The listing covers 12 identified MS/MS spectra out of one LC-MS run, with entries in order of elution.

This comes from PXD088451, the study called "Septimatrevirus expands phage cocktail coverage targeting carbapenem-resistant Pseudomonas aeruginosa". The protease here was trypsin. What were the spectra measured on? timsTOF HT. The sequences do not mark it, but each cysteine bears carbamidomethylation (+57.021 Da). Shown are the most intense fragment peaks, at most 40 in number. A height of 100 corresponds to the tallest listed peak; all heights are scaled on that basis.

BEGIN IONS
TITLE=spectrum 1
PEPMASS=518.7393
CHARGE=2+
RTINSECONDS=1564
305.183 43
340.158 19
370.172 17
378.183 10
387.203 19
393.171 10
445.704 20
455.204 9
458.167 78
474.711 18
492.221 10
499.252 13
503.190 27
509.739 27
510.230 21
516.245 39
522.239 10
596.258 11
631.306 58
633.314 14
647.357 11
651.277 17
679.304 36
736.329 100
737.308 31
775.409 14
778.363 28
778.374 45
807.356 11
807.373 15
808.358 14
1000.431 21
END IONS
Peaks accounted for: {"387.203": "y3 +PDR", "516.245": "y4 +E", "679.304": "y5 +Y", "340.158": "y5(2+)", "736.329": "y6 +G", "807.356": "y7 +A", "370.172": "y3-17", "445.704": "y8-18(2+)", "474.711": "y9-17(2+)", "509.739": "precursor-18(2+)", "510.230": "precursor-17(2+)"}
What it could be: {"AGTAGYEPDR": "almost certain"}
Modifications: none
Backbone bonds with an ion: 5 of 9
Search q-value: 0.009
Neutral mass: 1035.464 Da

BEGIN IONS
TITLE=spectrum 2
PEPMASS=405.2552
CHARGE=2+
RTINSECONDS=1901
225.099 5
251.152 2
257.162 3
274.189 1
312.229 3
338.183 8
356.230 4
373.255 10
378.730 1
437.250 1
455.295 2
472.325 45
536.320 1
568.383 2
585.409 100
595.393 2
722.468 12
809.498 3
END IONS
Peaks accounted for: {"274.189": "y2 +VR", "373.255": "y3 +V", "472.325": "y4 +V", "585.409": "y5 +L", "722.468": "y6 +H", "225.099": "b2 +SH", "338.183": "b3 +L", "437.250": "b4 +V", "536.320": "b5 +V", "257.162": "y2-17", "356.230": "y3-17", "455.295": "y4-17", "568.383": "y5-17", "809.498": "precursor", "251.152": "internal HL", "312.229": "internal LVV"}
What it could be: {"SHLVVVR": "almost certain"}
Modifications: none
Backbone bonds with an ion: 5 of 6
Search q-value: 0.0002
Neutral mass: 808.496 Da

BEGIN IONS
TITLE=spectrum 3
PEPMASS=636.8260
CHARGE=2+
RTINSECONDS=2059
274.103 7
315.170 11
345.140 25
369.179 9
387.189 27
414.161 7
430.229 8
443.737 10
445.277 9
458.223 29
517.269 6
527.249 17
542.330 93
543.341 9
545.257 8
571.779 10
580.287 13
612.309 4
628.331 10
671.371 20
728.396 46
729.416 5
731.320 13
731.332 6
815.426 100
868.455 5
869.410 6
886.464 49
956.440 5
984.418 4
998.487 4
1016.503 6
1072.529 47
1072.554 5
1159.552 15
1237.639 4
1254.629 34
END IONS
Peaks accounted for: {"445.277": "y4", "542.330": "y5 +P", "671.371": "y6 +E", "728.396": "y7 +G", "815.426": "y8 +S", "886.464": "y9 +A", "443.737": "y9(2+)", "1072.529": "y11 +GE", "1159.552": "y12 +S", "580.287": "y12(2+)", "387.189": "b4", "458.223": "b5 +A", "545.257": "b6 +S", "731.320": "b8 +GE", "315.170": "y3-17", "868.455": "y9-18", "998.487": "y10-17", "571.779": "y12-17(2+)", "369.179": "b4-18", "527.249": "b6-18", "430.229": "a5", "274.103": "internal SGE", "345.140": "internal SGEA"}
What it could be: {"LSGEASGEPLQGK": "almost certain"}
Modifications: none
Backbone bonds with an ion: 8 of 12
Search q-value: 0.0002
Neutral mass: 1271.637 Da

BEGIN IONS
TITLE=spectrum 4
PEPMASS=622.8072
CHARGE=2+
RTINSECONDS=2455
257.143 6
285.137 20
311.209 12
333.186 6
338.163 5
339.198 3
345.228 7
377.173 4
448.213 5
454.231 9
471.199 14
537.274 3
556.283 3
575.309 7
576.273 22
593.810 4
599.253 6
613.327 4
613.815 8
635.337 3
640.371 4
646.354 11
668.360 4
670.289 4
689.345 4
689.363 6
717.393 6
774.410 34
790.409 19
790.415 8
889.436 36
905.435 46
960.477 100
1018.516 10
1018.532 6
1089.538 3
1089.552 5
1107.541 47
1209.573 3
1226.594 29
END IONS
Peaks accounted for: {"345.228": "y3 +LGR", "575.309": "y5 +TE", "646.354": "y6 +A", "717.393": "y7 +A", "774.410": "y8 +G", "889.436": "y9 +D", "960.477": "y10 +A", "1107.541": "y11 +F", "285.137": "b2 +HF", "471.199": "b4 +AD", "599.253": "b6 +GA", "670.289": "b7 +A", "1089.538": "y11-18", "338.163": "b3-18", "377.173": "b8-18(2+)", "257.143": "a2"}
What it could be: {"HFADGAATELGR": "almost certain"}
Modifications: none
Backbone bonds with an ion: 8 of 11
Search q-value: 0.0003
Neutral mass: 1243.600 Da

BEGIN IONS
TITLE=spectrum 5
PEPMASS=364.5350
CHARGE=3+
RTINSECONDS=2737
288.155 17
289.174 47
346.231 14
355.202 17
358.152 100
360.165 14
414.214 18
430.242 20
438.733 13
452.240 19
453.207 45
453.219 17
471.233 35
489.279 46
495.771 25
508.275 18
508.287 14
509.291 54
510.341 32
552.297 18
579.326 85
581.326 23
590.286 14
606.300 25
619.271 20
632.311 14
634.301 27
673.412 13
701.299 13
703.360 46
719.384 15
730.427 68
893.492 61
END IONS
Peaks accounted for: {"510.341": "y4", "673.412": "y5 +Y", "730.427": "y6 +G", "893.492": "y7 +Y", "495.771": "y8(2+) +P", "360.165": "b6(2+)", "438.733": "y7-17(2+)", "701.299": "b6-18", "358.152": "internal GYH", "414.214": "internal YHL"}
What it could be: {"TPYGYHLIK": "almost certain"}
Modifications: none
Backbone bonds with an ion: 6 of 8
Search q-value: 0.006
Neutral mass: 1090.583 Da

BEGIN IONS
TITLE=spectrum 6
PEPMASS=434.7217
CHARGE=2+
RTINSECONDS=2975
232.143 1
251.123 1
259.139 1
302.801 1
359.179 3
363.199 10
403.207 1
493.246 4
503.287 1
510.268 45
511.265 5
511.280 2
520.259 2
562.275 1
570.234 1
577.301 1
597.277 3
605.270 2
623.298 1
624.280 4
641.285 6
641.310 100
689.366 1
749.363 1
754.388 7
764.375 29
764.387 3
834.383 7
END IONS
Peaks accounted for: {"363.199": "y3 +STR", "510.268": "y4 +F", "641.310": "y5 +M", "754.388": "y6 +L", "359.179": "b3 +NLM", "259.139": "y2-17", "493.246": "y4-17", "623.298": "y5-18", "624.280": "y5-17"}
What it could be: {"NLMFSTR": "almost certain"}
Modifications: none
Backbone bonds with an ion: 4 of 6
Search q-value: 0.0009
Neutral mass: 867.429 Da

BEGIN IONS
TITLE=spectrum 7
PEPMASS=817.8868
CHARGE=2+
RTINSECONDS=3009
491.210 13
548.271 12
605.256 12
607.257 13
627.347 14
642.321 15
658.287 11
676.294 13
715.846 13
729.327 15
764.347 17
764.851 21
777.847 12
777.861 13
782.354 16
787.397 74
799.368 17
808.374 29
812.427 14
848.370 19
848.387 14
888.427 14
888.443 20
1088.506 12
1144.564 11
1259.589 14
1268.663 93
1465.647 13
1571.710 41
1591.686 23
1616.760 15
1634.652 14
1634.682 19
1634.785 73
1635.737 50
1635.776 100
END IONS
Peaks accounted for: {"548.271": "y6", "787.397": "y9 +PAA", "888.443": "y10 +T", "1144.564": "y14", "1259.589": "y15 +D", "491.210": "b4", "605.256": "b6 +GG", "676.294": "b7 +A", "848.387": "b9 +AT", "658.287": "b7-18", "729.327": "b8-18"}
What it could be: {"FDIDGGAATPAASDAAGK": "highly likely"}
Modifications: none
Backbone bonds with an ion: 7 of 17
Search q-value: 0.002
Neutral mass: 1633.759 Da

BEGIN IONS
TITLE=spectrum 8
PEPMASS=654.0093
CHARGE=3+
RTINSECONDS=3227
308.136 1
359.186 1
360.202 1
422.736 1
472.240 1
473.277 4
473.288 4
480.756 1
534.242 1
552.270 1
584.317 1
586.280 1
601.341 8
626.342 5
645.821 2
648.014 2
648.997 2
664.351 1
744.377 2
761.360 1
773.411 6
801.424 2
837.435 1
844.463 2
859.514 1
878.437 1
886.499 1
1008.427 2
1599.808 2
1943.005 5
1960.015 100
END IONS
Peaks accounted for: {"360.202": "y3 +ANR", "473.288": "y4 +I", "601.341": "y5 +Q", "844.463": "y7 +DK", "422.736": "y7(2+)", "801.424": "y14(2+)", "359.186": "b3 +AMR", "626.342": "b6 +PVA", "773.411": "b7 +F", "886.499": "b8 +I", "744.377": "b13(2+)", "584.317": "y5-17", "648.014": "precursor-18(3+)", "1960.015": "precursor"}
What it could be: {"AMRPVAFIDDDKQIANR": "almost certain"}
Modifications: none
Backbone bonds with an ion: 8 of 16
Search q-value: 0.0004
Neutral mass: 1959.006 Da

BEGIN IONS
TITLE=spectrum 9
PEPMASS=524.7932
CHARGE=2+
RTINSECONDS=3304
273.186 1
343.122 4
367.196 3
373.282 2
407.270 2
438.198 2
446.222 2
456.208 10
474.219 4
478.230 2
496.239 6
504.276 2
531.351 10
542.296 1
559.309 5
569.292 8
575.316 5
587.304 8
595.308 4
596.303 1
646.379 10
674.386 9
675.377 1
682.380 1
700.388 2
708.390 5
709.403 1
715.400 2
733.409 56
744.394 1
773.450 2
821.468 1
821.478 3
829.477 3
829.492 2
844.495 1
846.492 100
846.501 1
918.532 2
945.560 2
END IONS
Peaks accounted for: {"504.276": "y4", "575.316": "y5 +A", "674.386": "y6 +V", "773.450": "y7 +V", "844.495": "y8 +A"}
What it could be: {"GFAVVATEVR": "highly likely"}
Modifications: none
Backbone bonds with an ion: 5 of 9
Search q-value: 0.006
Neutral mass: 1047.572 Da
Likely interfering peptide: EPLLVEYGK [z=2] - y3 367.196, y4 496.239, y5 595.308, y6 708.390, y7 821.478, y8 918.532

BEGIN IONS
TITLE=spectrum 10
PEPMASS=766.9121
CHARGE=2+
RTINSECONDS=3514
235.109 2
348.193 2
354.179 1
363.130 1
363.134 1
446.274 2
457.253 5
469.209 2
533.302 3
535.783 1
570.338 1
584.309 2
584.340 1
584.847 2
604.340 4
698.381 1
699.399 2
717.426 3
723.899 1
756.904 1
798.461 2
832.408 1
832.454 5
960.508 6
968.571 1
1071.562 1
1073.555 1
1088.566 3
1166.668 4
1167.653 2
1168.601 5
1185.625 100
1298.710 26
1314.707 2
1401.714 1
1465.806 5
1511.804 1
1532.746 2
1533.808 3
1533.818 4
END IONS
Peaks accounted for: {"446.274": "y4", "533.302": "y5 +S", "604.340": "y6 +A", "717.426": "y7 +L", "832.454": "y8 +D", "960.508": "y9 +Q", "1088.566": "y10 +Q", "1185.625": "y11 +P", "1298.710": "y12 +L", "235.109": "b2 +AY", "348.193": "b3 +L", "535.783": "y10-18(2+)", "1168.601": "y11-17", "584.309": "y11-18(2+)", "354.179": "internal PQQ"}
What it could be: {"AYLPQQDLASGTLR": "almost certain"}
Modifications: none
Backbone bonds with an ion: 9 of 13
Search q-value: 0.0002
Neutral mass: 1531.810 Da

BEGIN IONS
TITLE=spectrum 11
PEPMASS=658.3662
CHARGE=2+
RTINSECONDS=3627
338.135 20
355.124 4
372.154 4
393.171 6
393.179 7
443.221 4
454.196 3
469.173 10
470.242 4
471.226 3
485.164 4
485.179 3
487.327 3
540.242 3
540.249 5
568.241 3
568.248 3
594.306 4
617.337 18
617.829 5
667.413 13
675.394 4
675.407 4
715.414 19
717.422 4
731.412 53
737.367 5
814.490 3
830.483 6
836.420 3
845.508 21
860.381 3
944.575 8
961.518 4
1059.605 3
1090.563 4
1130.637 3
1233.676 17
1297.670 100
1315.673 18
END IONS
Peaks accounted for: {"675.407": "y7", "845.508": "y9 +GL", "944.575": "y10 +V", "1059.605": "y11 +D", "1130.637": "y12 +A", "372.154": "b4", "471.226": "b5 +V", "355.124": "b4-17", "454.196": "b5-17"}
What it could be: {"ANADVGLSVISAAK": "highly likely"}
Modifications: none
Backbone bonds with an ion: 5 of 13
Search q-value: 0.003
Neutral mass: 1314.718 Da

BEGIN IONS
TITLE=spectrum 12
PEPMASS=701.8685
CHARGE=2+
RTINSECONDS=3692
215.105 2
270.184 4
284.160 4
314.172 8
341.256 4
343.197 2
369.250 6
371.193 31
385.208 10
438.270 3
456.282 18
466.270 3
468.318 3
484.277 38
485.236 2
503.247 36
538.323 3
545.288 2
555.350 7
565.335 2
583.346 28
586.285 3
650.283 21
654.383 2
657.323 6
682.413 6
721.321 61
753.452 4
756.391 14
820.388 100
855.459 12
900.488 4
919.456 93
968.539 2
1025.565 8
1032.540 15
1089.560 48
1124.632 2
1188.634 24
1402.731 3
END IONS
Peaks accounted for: {"503.247": "y5", "650.283": "y6 +M[Oxidation]", "721.321": "y7 +A", "820.388": "y8 +V", "919.456": "y9 +V", "1032.540": "y10 +L", "1089.560": "y11 +G", "545.288": "y11(2+)", "1188.634": "y12 +V", "215.105": "b2 +DV", "314.172": "b3 +V", "371.193": "b4 +G", "484.277": "b5 +L", "583.346": "b6 +V", "682.413": "b7 +V", "753.452": "b8 +A", "900.488": "b9 +M[Oxidation]", "485.236": "y5-18", "586.285": "y6-64", "657.323": "y7-64", "756.391": "y8-64", "855.459": "y9-64", "968.539": "y10-64", "1025.565": "y11-64", "1124.632": "y12-64", "466.270": "b5-18", "565.335": "b6-18", "343.197": "a4", "456.282": "a5", "555.350": "a6", "1402.731": "precursor", "270.184": "internal VGL", "369.250": "internal VVGL"}
What it could be: {"DVVGLVVAM[Oxidation]PDGSK": "almost certain"}
Modifications: oxidation on M9
Backbone bonds with an ion: 8 of 13
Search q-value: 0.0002
Neutral mass: 1401.722 Da